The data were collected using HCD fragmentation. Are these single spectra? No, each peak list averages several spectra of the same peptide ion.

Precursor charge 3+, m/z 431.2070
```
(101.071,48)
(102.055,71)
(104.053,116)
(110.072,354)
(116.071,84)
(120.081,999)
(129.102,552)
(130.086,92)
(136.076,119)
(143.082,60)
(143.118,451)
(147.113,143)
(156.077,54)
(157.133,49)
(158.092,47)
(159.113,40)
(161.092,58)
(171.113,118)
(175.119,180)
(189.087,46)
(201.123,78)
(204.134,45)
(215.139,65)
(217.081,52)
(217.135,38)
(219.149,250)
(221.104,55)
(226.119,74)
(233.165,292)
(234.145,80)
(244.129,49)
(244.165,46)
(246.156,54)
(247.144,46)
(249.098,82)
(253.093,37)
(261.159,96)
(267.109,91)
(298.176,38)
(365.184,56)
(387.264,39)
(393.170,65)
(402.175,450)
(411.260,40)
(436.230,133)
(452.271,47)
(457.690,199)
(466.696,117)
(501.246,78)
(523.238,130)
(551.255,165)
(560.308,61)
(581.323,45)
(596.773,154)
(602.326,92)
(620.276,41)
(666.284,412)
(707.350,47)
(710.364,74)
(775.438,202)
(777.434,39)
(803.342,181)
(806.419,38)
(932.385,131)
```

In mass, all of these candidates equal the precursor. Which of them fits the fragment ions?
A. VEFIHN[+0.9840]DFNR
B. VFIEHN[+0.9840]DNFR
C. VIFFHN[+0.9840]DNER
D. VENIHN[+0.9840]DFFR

Candidate B: VFIEHN[+0.9840]DNFR. Compare the matched b and y ions: 7 for A, 11 for B, 5 for C and 2 for D.

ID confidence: very high
Interpreted peaks: 175.119 -> y1; 436.230 -> y3; 551.255 -> y4; 666.284 -> y5; 803.342 -> y6; 402.175 -> y6²⁺; 932.385 -> y7; 466.696 -> y7²⁺; 523.238 -> y8²⁺; 596.773 -> y9²⁺; 247.144 -> b2; 158.092 -> y1-NH3; 393.170 -> y6-H2O²⁺; 457.690 -> y7-H2O²⁺; 219.149 -> a2; 233.165 -> FI-CO internal; 249.098 -> EH-H2O internal; 253.093 -> HN[+0.9840] internal; 261.159 -> FI internal; 267.109 -> EH internal; 102.055 -> immonium E; 110.072 -> immonium H; 120.081 -> immonium F